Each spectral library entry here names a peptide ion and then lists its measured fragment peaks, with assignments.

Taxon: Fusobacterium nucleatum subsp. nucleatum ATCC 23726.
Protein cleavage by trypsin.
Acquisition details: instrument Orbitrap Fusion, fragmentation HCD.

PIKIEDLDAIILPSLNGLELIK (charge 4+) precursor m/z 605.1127
1) '173.450' '100'
2) '995.542' '95' "b9"
3) '1108.627' '64' "b10"
4) '1084.630' '34'
5) '498.275' '34' "b9²⁺"
6) '672.431' '33' "y6"
7) '787.457' '32'
8) '173.459' '30'
9) '776.469' '28'
10) '185.092' '22'
11) '157.097' '22'
12) '211.144' '20' "b2"
13) '987.586' '19'
14) '201.124' '18'
15) '260.197' '18' "y2"
16) '300.156' '18' "int. LDA"
17) '916.524' '18'
18) '519.300' '18'
19) '462.756' '17' "b8²⁺"
20) '167.082' '17'
21) '413.205' '17'
22) '415.184' '17' "int. DLDA"
23) '809.480' '17' "b7"
24) '286.140' '16'
25) '373.282' '16' "y3"
26) '199.181' '16'
27) '502.326' '16' "y4"
28) '356.219' '15' "int. LEL"
29) '640.363' '15'
30) '898.488' '15'
31) '774.438' '14'
32) '901.540' '14'
33) '620.381' '14'
34) '227.175' '13'
35) '786.477' '13' "y7"
36) '484.277' '13'
37) '243.134' '13'
38) '540.821' '13'
39) '489.269' '13' "b9-H2O²⁺"
40) '1080.651' '13'
41) '900.537' '12'
42) '555.319' '12'
43) '185.166' '12'
44) '228.134' '12'
45) '392.164' '11'
46) '1083.637' '11' "y10"
47) '1286.178' '11'
48) '542.816' '11'
49) '391.244' '11'
50) '482.261' '11'
51) '276.135' '11'
52) '913.555' '11'
53) '259.181' '11'
54) '968.549' '10'
55) '350.678' '10'
56) '574.356' '10'
57) '592.287' '10'
58) '700.094' '10'
59) '528.265' '10'
60) '405.243' '10' "b7²⁺"
61) '785.406' '10'
62) '183.113' '10'
63) '270.181' '10'
64) '1949.043' '10'
Posterior probability: 99%

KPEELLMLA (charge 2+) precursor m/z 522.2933
1) '244.166' '100'
2) '199.181' '73'
3) '227.176' '38'
4) '710.410' '26' "b6"
5) '120.081' '26'
6) '818.442' '26' "y7"
7) '187.144' '21'
8) '841.450' '20' "b7"
9) '129.102' '20'
10) '226.155' '19' "b2"
11) '600.336' '18'
12) '147.113' '17'
13) '357.177' '17'
14) '219.113' '15'
15) '234.124' '14'
16) '203.139' '13' "y2"
17) '104.053' '12' "immonium M"
18) '136.076' '12'
19) '191.118' '12'
20) '298.213' '11'
21) '747.404' '11'
22) '529.299' '10'
23) '597.325' '10' "b5"
24) '575.283' '9'
25) '469.230' '9'
26) '356.146' '8'
27) '290.151' '8'
28) '130.086' '7'
29) '359.193' '7'
30) '586.383' '7'
31) '101.071' '7'
32) '504.246' '7'
33) '159.092' '7'
34) '261.158' '7'
35) '585.381' '7'
36) '217.137' '6'
37) '197.129' '6'
38) '242.150' '6'
39) '668.389' '6'
40) '247.108' '6'
41) '175.119' '5'
42) '532.248' '5'
43) '215.139' '5'
44) '347.171' '5'
45) '214.155' '5'
46) '637.348' '5'
47) '667.387' '5'
48) '183.149' '5'
49) '233.165' '5'
50) '781.473' '5'
51) '582.315' '5'
52) '752.374' '5'
53) '374.241' '5'
54) '286.140' '5'
55) '211.144' '5'
56) '474.283' '4'
57) '157.134' '4'
58) '185.129' '4' "y2-H2O"
59) '460.256' '4'
60) '931.526' '4'
61) '332.197' '4'
62) '173.451' '4'
63) '260.197' '4'
64) '227.103' '4'
Posterior probability: 95%